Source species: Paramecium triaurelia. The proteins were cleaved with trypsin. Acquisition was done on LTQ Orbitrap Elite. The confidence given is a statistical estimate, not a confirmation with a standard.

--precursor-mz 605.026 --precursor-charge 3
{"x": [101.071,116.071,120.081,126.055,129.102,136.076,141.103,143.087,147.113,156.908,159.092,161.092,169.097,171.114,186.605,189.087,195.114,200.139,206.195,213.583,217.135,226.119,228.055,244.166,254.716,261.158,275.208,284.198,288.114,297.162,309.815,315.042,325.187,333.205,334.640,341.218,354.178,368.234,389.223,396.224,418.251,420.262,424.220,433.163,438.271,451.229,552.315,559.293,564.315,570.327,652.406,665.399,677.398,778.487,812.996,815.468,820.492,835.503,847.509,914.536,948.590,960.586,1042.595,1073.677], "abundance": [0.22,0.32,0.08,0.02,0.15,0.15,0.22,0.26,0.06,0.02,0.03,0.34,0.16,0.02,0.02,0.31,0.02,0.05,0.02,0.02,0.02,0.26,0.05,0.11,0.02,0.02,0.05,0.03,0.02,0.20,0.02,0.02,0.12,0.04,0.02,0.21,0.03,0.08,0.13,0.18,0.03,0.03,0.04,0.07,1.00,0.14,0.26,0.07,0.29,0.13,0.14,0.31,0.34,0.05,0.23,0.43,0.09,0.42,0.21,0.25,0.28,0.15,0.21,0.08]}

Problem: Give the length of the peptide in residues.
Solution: It has 16 residues.

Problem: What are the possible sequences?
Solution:
  STPPQQLILGIIYNKK (99%)

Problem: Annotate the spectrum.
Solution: immonium Q 101.07, y1-H2O 129.10, immonium Y 136.08, y1 147.11, a2 161.09, b2 189.09, y2 275.21, int(ILG) 284.20, y5^2+ 333.21, int(PQQ) 354.18, int(TPPQ) 424.22, int(PPQQ) 451.23, y4 552.32, int(PPQQL) 564.32, y5 665.40, int(PPQQLI) 677.40, y6 778.49, y14^2+ 813.00, y7 835.50, y8 948.59

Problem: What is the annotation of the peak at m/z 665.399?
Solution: Ion: y5. m/z: 665.399. Corresponds to the last 5 residues (IYNKK), charge 1+.